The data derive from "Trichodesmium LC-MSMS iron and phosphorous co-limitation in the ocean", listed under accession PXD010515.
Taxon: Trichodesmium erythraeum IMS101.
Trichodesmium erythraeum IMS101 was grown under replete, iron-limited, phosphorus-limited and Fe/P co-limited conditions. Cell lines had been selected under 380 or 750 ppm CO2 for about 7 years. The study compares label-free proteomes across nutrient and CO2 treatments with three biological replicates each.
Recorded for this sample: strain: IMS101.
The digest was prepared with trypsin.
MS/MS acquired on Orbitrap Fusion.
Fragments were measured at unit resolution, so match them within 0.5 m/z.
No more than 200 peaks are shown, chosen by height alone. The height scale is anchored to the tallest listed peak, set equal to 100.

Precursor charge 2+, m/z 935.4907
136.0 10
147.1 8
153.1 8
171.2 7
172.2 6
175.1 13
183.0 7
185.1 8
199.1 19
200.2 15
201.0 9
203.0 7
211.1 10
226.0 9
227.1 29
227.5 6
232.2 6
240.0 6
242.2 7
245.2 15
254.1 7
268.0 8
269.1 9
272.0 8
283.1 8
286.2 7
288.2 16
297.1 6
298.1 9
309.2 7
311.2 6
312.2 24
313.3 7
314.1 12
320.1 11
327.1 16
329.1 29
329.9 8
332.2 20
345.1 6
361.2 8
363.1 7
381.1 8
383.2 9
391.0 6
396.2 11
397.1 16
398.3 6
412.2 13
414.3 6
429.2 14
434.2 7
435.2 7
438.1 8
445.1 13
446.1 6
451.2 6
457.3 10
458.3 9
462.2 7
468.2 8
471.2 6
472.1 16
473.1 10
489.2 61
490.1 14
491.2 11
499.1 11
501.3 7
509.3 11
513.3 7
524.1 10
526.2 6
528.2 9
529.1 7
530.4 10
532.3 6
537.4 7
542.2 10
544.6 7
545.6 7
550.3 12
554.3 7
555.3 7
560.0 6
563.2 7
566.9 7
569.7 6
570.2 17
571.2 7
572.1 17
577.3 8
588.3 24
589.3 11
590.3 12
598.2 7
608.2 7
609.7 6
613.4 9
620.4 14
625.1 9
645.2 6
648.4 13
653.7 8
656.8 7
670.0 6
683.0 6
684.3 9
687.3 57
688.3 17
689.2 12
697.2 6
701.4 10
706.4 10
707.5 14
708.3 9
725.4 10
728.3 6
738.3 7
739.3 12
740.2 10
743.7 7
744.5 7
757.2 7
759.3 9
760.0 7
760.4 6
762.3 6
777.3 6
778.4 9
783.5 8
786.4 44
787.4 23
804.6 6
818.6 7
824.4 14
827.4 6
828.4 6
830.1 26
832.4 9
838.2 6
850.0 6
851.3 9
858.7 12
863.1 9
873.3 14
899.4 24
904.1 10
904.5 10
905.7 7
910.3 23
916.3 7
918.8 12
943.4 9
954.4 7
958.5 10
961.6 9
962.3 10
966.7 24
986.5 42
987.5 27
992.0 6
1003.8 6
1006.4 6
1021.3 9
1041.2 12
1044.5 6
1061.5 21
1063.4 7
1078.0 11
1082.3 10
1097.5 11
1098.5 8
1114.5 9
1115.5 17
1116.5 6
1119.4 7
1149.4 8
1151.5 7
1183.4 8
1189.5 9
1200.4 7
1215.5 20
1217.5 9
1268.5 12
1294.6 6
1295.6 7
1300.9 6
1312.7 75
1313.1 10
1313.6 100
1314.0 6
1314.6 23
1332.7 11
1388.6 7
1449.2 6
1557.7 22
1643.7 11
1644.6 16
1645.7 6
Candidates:
- ILSDEPTQSLVVVC[Carbamidomethyl]PGR: high, 99%
PTMs: carbamidomethylation on C14
Error: +0.1 ppm
Matched intensity: 31%
Cleavages seen: 15 of 16
Organism: Trichodesmium erythraeum
Cleavage: one end was not made by the enzyme
Peak annotations:
y1: 175.1
y2: 232.2
y3: 329.1
y4: 489.2
y5: 588.3
y6: 687.3
y7: 786.4
y8: 899.4
y9: 986.5
y10: 1114.5
y11: 1215.5
y12: 1312.7
y12 2+: 656.8
y15: 1643.7
b2: 227.1
b3: 314.1
b4: 429.2
y3-H2O: 311.2
y3-NH3: 312.2
y4-H2O: 471.2
y4-NH3: 472.1
y5-H2O: 570.2
y10-NH3: 1097.5
y12-H2O: 1294.6
y12-NH3: 1295.6
b7-H2O: 738.3
b9-NH3: 954.4
a2: 199.1
a3: 286.2
a7: 728.3
y4 isotope: 490.1
y5 isotope: 589.3
y6 isotope: 688.3
y7 isotope: 787.4
y9 isotope: 987.5
y10-NH3 isotope: 1098.5